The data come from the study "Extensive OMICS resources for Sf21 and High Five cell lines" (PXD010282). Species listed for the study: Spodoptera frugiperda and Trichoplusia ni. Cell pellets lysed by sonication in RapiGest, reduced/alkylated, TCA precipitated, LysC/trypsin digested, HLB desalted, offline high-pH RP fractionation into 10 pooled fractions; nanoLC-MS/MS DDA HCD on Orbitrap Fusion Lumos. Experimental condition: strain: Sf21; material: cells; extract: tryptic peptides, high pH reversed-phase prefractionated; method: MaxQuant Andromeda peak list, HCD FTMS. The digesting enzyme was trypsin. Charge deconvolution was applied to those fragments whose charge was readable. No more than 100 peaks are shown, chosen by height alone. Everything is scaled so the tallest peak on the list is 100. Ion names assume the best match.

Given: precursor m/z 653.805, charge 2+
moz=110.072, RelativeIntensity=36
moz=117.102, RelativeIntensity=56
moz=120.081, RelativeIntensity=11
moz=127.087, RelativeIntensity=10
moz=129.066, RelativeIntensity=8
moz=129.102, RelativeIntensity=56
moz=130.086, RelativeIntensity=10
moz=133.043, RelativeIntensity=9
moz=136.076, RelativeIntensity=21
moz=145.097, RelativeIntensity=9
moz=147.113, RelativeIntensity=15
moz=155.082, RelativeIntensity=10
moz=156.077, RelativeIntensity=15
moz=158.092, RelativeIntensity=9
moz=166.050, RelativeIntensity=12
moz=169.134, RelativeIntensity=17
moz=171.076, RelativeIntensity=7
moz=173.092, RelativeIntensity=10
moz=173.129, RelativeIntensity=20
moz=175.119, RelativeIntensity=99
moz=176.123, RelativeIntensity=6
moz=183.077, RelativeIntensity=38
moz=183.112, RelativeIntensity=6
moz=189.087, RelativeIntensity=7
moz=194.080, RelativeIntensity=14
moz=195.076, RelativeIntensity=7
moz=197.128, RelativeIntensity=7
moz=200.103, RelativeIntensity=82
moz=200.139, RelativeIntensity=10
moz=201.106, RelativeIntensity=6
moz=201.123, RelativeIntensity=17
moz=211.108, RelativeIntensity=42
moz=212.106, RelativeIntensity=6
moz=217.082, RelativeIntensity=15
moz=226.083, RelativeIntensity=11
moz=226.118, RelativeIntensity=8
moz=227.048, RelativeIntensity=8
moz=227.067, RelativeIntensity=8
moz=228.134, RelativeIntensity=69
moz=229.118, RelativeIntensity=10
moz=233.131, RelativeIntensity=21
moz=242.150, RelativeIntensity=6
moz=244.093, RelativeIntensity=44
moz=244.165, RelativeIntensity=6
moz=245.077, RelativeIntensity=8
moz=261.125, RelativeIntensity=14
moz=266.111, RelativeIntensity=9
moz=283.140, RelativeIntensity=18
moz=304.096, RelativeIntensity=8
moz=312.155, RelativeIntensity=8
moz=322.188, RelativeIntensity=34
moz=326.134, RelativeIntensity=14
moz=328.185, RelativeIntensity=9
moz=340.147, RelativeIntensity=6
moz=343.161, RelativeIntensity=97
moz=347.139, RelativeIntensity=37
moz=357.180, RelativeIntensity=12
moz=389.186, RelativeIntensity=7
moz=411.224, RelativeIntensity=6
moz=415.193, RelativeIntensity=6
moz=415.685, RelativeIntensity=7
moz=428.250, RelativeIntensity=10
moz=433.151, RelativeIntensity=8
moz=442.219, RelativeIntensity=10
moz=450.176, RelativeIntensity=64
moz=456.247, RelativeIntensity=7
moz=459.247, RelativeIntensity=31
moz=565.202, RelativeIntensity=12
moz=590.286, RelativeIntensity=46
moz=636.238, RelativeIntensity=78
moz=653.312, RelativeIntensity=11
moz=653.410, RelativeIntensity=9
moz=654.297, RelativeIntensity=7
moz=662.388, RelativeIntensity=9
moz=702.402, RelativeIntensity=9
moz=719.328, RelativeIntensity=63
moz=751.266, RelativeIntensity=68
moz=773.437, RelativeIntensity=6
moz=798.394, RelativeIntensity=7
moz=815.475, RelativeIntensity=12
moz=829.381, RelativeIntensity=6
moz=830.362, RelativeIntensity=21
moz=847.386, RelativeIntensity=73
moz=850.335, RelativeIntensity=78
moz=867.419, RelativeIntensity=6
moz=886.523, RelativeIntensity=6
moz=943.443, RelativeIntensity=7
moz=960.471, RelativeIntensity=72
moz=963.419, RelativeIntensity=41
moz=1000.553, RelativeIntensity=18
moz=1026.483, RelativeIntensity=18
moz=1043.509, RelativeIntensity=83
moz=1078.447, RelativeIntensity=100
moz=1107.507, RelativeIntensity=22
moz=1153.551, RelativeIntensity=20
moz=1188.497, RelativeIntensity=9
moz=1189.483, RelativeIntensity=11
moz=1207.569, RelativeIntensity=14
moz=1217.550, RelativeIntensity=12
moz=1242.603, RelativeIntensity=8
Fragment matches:
ion	m/z
y1+	175.119
y8-CH4SO+	1043.509
b2+	200.103
y6+	847.386
y7+	960.471
y5+	719.328
y4+	590.286
b2-NH3+	183.077
b3+	347.139
imm. H	110.072
y2+	322.188
y3+	459.247
y8+	1107.507
b3-CH4SO+	283.140
y9-H2O+	1217.550
imm. F	120.081
y1-NH3+	158.092
y7-NH3+	943.443
y6-NH3++	415.685
internal QM[+15.9949]L	389.186
y1+ 13C	176.123
y6-H2O+	829.381
y6-H2O++	415.193
b2+ 13C	201.106
Best match: AQM[+15.9949]LQEMHFR (very strong)
Mods: oxidation on M3 | Bonds covered: 8 of 9 | Residues the ladder does not order: A1-Q2